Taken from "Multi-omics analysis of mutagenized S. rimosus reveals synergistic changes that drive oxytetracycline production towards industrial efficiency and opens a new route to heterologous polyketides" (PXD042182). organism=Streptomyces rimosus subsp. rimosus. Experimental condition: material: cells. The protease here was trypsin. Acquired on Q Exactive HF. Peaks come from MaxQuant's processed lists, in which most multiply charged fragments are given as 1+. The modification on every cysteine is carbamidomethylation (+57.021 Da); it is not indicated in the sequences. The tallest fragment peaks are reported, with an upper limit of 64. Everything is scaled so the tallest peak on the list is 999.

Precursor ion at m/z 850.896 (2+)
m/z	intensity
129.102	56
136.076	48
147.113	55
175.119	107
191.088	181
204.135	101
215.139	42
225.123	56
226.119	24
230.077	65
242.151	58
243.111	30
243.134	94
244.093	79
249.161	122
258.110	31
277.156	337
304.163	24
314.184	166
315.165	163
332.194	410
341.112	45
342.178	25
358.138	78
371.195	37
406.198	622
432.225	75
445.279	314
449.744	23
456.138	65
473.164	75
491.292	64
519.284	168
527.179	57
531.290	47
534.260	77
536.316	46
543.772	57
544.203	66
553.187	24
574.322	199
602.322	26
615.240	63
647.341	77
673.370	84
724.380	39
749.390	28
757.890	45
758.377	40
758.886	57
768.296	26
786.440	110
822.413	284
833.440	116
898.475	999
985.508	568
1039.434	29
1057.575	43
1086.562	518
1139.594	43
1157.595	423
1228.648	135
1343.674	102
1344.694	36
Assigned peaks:
175.119 → y1
304.163 → y2
432.225 → y3
531.290 → y4
602.322 → y5
673.370 → y6
898.475 → y9
449.744 → y9++
985.508 → y10
1086.562 → y11
543.772 → y11++
1157.595 → y12
1228.648 → y13
1343.674 → y14
230.077 → b2
358.138 → b3
473.164 → b4
544.203 → b5
615.240 → b6
1139.594 → y12-H2O
341.112 → b3-NH3
456.138 → b4-NH3
527.179 → b5-NH3
226.119 → internal-PGA
242.151 → internal-AAV
243.111 → internal-NQ
244.093 → internal-QD
258.110 → internal-QE
Sequences that fit:
* DNQDAATSPGAAAVQER | 0.99
PTMs: none | Monoisotopic mass: 1699.7762 Da | Explained intensity: 48% | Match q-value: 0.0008 | Protein: D-alanine--poly(Phosphoribitol) ligase subunit 2 (dltC, A0ABY3YYK3) | Location: 5-21 | Species: Streptomyces rimosus | Neutral mass: 1699.777 Da | Residues the ladder does not order: D1-N2, P9-A11